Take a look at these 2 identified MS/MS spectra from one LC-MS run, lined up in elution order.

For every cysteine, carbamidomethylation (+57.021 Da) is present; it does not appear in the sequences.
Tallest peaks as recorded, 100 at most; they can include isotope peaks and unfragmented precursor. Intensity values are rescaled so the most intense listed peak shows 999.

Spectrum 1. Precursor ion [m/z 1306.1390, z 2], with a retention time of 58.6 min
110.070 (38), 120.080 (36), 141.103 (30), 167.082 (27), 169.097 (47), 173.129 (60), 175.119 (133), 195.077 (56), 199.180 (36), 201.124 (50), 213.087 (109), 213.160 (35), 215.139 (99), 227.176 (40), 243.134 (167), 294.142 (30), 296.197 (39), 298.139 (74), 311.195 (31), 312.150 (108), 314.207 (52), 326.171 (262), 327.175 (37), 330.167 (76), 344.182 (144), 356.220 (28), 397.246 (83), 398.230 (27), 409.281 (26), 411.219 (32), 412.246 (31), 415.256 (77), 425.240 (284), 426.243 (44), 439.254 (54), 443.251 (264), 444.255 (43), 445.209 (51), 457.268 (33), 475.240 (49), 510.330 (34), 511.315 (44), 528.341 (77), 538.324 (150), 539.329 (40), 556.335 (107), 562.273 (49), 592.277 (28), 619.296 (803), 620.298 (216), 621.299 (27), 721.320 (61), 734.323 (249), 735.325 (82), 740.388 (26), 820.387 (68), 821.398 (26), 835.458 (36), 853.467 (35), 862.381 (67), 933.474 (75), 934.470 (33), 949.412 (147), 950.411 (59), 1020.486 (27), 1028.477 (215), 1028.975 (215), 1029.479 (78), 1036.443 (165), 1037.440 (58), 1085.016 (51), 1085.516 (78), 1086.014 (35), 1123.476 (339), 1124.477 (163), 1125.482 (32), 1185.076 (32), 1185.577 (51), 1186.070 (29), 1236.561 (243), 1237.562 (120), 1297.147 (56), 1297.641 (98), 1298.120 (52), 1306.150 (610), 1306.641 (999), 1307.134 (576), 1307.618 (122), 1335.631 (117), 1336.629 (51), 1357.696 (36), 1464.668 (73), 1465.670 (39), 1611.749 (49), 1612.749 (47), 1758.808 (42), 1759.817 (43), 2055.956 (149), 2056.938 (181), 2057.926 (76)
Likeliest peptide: IETVLPAEFFEVLSSSQN(+0.98)GSYHR
Confidence: secure
Precursor error: +1.2 ppm
Intensity explained: 64%
Peaks accounted for:
* 619.296 = y5
* 1123.476 = y10
* 425.240 = b4-H2O
* 443.251 = b4
* 326.171 = b3-H2O
* 734.323 = y6
* 1236.561 = y11
* 620.298 = y5 iso1
* 1028.975 = y18²⁺ iso1
* 1028.477 = y18²⁺
* 243.134 = b2
* 1036.443 = y9
* 1124.477 = y10 iso1
* 538.324 = b5-H2O
* 2055.956 = y18
* 949.412 = y8
* 344.182 = b3
* 175.119 = y1
* 1237.562 = y11 iso1
* 1335.631 = y12
* 556.335 = b5
* 215.139 = a2
* 735.325 = y6 iso1
* 1029.479 = y18²⁺ iso2
* 1085.516 = y19²⁺ iso1
* 528.341 = a5
* 415.256 = a4
* 330.167 = int ETV
* 298.139 = int PAE
* 1464.668 = y13
* 862.381 = y7
* 721.320 = int PAEFFE
* 173.129 = int TV-CO
* 950.411 = y8 iso1
* 1037.440 = y9 iso1
* 314.207 = int TVL
* 1185.577 = y21²⁺ iso1
* 445.209 = int PAEF
* 1336.629 = y12 iso1
* 1085.016 = y19²⁺
* 201.124 = int TV
* 475.240 = y3
* 562.273 = y4
* 1611.749 = y14
* 169.097 = int PA
* 1612.749 = y14 iso1
* 426.243 = b4-H2O iso1
* 1759.817 = y15 iso1
* 444.255 = b4 iso1
* 1758.808 = y15
* 539.329 = b5-H2O iso1
* 1465.670 = y13 iso1
* 296.197 = int TVL-H2O
* 110.070 = Imm-H
* 327.175 = b3-H2O iso1
* 1357.696 = b12-H2O
* 120.080 = Imm-F
* 835.458 = b8-H2O
* 213.160 = int VL
* 1086.014 = y19²⁺ iso2
* 853.467 = b8
* 1125.482 = y10 iso2
* 1185.076 = y21²⁺
* 141.103 = int PA-CO
* 1186.070 = y21²⁺ iso2
* 592.277 = int PAEFF
* 621.299 = y5 iso2

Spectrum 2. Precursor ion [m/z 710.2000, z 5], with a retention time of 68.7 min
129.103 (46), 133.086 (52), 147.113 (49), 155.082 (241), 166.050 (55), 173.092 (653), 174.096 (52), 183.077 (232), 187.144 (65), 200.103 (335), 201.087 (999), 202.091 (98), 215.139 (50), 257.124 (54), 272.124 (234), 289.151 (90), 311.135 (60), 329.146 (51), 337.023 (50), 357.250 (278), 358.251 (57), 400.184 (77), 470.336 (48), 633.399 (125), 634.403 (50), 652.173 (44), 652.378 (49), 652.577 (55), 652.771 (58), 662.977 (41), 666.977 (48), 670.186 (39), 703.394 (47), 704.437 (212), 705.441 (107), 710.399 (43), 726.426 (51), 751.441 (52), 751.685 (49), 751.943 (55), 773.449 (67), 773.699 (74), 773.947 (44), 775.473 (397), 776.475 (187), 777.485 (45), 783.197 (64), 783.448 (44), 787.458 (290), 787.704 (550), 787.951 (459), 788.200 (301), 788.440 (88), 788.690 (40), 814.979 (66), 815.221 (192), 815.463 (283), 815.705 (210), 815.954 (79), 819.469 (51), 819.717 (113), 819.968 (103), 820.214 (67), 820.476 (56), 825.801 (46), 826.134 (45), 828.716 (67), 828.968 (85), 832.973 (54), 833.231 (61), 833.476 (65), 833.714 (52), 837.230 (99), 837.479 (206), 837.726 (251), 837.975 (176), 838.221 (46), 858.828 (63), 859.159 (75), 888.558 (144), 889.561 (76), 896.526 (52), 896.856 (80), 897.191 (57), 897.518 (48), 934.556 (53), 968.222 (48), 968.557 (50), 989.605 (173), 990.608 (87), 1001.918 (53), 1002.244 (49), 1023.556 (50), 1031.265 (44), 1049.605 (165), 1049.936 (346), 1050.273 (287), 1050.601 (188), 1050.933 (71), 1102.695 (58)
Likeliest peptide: AEAQGSTTLLVSYRHGHVHLSAKITIAAYLPLK at M+1
Confidence: probable
Intensity explained: 49%
Peaks accounted for:
* 201.087 = b2
* 173.092 = a2
* 775.473 = y7
* 1049.936 = y29³⁺ iso1
* 1050.273 = y29³⁺ iso2
* 357.250 = y3
* 272.124 = b3
* 183.077 = b2-H2O
* 704.437 = y6
* 1050.601 = y29³⁺ iso3
* 776.475 = y7 iso1
* 989.605 = y9
* 1049.605 = y29³⁺
* 888.558 = y8
* 633.399 = y5
* 705.441 = y6 iso1
* 202.091 = b2 iso1
* 990.608 = y9 iso1
* 896.856 = y24³⁺ iso1
* 400.184 = b4
* 889.561 = y8 iso1
* 859.159 = y23³⁺ iso1
* 858.828 = y23³⁺
* 311.135 = int EAQ-H2O
* 1102.695 = y10
* 897.191 = y24³⁺ iso2
* 358.251 = y3 iso1
* 257.124 = int AQG
* 896.526 = y24³⁺
* 174.096 = a2 iso1
* 329.146 = int EAQ
* 634.403 = y5 iso1
* 147.113 = y1
* 897.518 = y24³⁺ iso3
* 470.336 = y4
* 825.801 = y22³⁺
* 129.103 = y1-H2O
* 826.134 = y22³⁺ iso1
* 777.485 = y7 iso2

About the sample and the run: The sample analysed here came from Homo sapiens. The proteins had been digested by trypsin. Fragmented using HCD.